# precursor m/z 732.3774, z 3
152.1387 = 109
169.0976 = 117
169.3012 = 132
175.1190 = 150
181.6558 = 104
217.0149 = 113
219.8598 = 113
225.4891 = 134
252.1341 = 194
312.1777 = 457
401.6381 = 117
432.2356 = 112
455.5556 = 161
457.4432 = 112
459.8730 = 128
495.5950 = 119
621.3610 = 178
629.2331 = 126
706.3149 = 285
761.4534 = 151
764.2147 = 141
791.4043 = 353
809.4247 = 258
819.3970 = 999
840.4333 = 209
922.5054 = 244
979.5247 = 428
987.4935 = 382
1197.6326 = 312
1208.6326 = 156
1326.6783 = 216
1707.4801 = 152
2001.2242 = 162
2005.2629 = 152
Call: QREEYLPATQGLGMFVEVK
Confidence: 90%
Calculated monoisotopic mass: 2194.1092 Da
Mass error: +0.5 ppm
Intensity explained: 47%
Backbone bonds with an ion: 7 of 18
Precursor neutral mass: 2194.110 Da
Peaks accounted for:
mz,ion
819.40,b6
979.52,y9
987.49,b8
791.40,y7-18
706.31,b5
809.42,y7
922.51,y8
621.36,y5
1208.63,y11
169.10,int(PA)

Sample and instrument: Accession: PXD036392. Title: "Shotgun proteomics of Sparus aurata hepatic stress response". The specimen is from Sparus aurata. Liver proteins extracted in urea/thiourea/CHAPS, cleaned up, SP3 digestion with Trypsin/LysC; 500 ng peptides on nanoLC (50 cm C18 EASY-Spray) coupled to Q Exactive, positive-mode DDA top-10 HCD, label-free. Sample conditions: material: liver; trial: overcrowding; time: 54 days. Peptides were produced with trypsin as the protease. Recorded on Q Exactive.